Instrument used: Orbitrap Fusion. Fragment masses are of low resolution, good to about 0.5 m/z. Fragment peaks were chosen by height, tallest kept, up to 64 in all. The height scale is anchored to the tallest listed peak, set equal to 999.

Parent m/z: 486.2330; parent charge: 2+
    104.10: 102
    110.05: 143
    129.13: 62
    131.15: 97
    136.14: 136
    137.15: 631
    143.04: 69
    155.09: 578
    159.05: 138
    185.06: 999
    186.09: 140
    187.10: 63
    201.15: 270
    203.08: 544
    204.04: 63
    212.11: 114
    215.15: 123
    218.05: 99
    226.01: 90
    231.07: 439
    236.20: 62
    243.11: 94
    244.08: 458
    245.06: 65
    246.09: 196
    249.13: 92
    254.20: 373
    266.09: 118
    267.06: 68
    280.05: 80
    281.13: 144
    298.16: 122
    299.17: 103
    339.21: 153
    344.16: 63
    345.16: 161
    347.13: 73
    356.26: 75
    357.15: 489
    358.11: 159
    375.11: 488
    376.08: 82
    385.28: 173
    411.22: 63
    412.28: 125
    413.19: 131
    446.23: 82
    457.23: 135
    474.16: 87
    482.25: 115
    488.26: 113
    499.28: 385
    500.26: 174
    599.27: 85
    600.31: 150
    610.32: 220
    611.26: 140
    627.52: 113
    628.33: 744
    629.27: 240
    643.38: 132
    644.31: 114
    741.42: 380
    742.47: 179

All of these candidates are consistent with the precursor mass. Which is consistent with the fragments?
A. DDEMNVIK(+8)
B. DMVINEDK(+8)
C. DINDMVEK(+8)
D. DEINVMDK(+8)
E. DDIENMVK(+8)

(E)

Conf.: almost certain, 99%
Explained peaks: 155.09 [y1 +K(+8)] | 254.20 [y2 +V] | 385.28 [y3 +M] | 499.28 [y4 +N] | 628.33 [y5 +E] | 741.42 [y6 +I] | 231.07 [b2 +DD] | 344.16 [b3 +I] | 137.15 [y1-H2O] | 236.20 [y2-H2O] | 482.25 [y4-NH3] | 610.32 [y5-H2O] | 203.08 [a2] | 104.10 [imm(M)] | 500.26 [y4 isotope] | 629.27 [y5 isotope] | 742.47 [y6 isotope]